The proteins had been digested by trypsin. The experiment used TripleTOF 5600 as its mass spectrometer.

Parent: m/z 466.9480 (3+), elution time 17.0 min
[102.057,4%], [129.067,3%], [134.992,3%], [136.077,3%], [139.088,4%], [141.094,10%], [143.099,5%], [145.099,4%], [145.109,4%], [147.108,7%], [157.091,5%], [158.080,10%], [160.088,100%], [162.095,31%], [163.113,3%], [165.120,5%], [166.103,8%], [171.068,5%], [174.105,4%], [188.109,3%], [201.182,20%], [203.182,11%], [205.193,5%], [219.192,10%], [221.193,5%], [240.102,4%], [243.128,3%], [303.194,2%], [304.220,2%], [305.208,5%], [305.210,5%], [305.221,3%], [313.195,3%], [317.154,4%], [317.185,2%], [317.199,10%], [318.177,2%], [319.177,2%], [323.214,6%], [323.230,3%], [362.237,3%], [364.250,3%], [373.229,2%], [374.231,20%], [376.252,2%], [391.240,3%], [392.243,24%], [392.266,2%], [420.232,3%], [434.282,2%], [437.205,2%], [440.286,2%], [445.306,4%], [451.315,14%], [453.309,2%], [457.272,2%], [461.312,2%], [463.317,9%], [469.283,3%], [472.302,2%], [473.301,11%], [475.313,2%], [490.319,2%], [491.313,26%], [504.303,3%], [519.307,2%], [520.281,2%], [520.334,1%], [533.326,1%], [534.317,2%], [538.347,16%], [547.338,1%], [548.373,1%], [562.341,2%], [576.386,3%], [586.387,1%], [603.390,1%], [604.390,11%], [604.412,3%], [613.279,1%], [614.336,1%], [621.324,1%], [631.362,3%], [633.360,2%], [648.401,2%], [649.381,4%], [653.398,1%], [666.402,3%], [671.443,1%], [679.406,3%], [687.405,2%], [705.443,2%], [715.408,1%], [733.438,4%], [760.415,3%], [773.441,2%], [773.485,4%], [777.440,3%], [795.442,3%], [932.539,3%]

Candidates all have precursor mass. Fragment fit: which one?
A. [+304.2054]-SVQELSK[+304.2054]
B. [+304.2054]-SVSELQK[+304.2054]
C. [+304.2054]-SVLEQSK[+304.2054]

Candidate C. Count the b and y ions that match: 5 for A, 4 for B and 9 for C.

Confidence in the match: confident
Ions assigned:
451.315: y1 +K[+304.2054]
538.347: y2 +S
666.402: y3 +Q
795.442: y4 +E
504.303: y6++ +VL
392.243: b1 +[+304.2054]-S
491.313: b2 +V
604.390: b3 +L
733.438: b4 +E
434.282: y1-NH3
520.334: y2-H2O
648.401: y3-H2O
649.381: y3-NH3
777.440: y4-H2O
473.301: b2-H2O
586.387: b3-H2O
364.250: a1
463.317: a2
705.443: a4
305.210: cleaved tag